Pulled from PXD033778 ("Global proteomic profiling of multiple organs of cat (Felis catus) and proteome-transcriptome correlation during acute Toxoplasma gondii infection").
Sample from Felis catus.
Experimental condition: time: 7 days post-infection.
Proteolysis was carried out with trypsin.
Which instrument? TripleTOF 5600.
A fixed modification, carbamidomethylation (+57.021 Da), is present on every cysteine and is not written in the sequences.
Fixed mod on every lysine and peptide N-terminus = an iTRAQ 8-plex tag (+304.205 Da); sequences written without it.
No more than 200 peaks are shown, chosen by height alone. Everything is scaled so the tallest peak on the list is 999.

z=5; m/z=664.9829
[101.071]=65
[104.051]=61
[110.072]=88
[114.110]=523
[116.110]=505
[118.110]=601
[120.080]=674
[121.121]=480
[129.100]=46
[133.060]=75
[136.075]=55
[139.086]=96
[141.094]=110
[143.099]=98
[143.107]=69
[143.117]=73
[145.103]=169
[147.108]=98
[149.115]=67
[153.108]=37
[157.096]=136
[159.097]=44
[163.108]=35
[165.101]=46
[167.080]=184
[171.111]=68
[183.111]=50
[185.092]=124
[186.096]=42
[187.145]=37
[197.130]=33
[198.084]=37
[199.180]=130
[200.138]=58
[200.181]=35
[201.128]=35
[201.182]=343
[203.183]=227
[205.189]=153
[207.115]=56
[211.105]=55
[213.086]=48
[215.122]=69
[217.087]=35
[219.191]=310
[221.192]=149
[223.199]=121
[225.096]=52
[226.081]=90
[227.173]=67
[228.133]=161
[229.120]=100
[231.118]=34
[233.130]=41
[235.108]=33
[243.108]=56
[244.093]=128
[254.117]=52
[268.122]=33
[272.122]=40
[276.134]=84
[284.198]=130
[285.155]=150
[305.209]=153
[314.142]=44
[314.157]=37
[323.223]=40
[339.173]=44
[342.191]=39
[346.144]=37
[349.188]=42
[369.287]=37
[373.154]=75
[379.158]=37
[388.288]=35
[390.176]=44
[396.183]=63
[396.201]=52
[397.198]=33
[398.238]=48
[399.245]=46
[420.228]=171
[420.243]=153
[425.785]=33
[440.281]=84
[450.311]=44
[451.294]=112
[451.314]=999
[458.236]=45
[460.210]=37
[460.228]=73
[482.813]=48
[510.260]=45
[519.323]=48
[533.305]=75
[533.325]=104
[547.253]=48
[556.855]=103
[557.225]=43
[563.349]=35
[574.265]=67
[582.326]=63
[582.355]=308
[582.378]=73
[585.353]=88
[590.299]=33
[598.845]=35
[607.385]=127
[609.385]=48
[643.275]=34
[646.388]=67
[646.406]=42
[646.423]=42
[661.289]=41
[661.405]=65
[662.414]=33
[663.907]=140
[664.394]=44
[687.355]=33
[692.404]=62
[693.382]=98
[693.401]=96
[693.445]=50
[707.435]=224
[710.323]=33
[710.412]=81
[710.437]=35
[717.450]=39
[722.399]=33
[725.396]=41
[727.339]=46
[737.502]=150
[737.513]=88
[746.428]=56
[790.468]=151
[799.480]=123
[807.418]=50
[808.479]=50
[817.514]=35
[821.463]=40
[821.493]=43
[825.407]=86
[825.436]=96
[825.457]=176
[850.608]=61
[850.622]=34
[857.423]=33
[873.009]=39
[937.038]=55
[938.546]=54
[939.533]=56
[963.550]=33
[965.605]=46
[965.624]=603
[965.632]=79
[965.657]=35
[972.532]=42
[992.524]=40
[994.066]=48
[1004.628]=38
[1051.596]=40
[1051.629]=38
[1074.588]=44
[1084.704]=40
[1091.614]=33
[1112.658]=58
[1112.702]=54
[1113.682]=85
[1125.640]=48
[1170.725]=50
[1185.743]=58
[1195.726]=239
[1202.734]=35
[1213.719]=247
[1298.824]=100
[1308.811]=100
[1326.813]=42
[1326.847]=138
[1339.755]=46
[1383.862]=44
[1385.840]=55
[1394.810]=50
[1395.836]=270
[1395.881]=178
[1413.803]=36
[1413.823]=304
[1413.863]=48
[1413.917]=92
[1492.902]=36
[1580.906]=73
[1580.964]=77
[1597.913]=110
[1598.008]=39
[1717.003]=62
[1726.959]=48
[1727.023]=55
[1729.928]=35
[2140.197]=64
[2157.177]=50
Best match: KLDFTLSPSFQNLGLLIDQMK, 99%
Modifications: only the fixed ones
Formula: C131[13C]21H250N35[15N]3O41S
Precursor error: -6.0 ppm
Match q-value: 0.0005
Source protein: P-type domain-containing protein (F8, A0ABI7Z2Y0)
Species: Felis catus
Peak identities:
451.314: y1
965.624: b3
118.110: tag reporter
114.110: tag reporter
116.110: tag reporter
121.121: tag reporter
582.355: y2
1395.836: b7-H2O
1213.719: b5
1195.726: b5-H2O
707.435: b7^2
790.468: b9-H2O^2
285.155: NLG internal
1326.847: b6
284.198: LGL internal
607.385: b5^2
799.480: b9^2
1597.913: b9
556.855: b4^2
1298.824: a6
1308.811: b6-H2O
693.382: y3-NH3
825.436: y4
737.513: b1
710.412: y3
1580.906: b9-NH3
574.265: PSFQN internal
101.071: imm. Q
2140.197: b14-NH3
692.404: y3-H2O
850.608: b2
104.051: imm. M
1185.743: a5
937.038: b11^2
1727.023: b10-H2O
938.546: y5
1112.702: b4
2157.177: b14
807.418: y4-H2O
1413.863: b7
398.238: NLGL internal
994.066: b12^2
390.176: FQN internal
272.122: SPS internal
1084.704: a4
873.009: b10^2
1051.629: y6
1492.902: b8-H2O